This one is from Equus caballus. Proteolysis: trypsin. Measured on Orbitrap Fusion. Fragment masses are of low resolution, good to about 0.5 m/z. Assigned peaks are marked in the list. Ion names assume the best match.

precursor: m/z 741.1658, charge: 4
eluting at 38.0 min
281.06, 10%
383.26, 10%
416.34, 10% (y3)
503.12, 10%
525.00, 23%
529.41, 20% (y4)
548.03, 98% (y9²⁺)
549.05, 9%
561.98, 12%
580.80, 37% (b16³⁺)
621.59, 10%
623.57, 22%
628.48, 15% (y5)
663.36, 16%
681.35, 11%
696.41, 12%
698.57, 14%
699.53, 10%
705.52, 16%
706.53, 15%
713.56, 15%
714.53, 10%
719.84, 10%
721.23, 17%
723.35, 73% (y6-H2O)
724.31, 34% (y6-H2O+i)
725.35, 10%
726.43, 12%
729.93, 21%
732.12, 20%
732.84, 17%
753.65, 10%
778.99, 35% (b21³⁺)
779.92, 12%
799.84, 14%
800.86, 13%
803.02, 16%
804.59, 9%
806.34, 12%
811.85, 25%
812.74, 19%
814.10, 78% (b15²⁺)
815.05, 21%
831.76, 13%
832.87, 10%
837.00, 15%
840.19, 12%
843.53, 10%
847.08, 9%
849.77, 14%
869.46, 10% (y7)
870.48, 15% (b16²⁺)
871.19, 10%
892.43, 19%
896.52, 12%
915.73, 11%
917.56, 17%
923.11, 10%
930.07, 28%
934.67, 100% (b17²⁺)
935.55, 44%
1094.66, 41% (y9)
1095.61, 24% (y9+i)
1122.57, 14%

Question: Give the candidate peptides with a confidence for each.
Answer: SKGTAEKLQPEDITQIQPQQLVLQLR
Confidence: almost certain, 99%

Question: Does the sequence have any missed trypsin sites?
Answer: 2 altogether: after K2 and K7.

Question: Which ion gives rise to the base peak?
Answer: The signal at m/z 934.67 corresponds to b17²⁺, namely the first 17 residues (SKGTAEKLQPEDITQIQ), charge 2+.

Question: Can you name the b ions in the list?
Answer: b15, b16, b17 and b21.

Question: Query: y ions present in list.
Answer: y3, y4, y5, y7 and y9.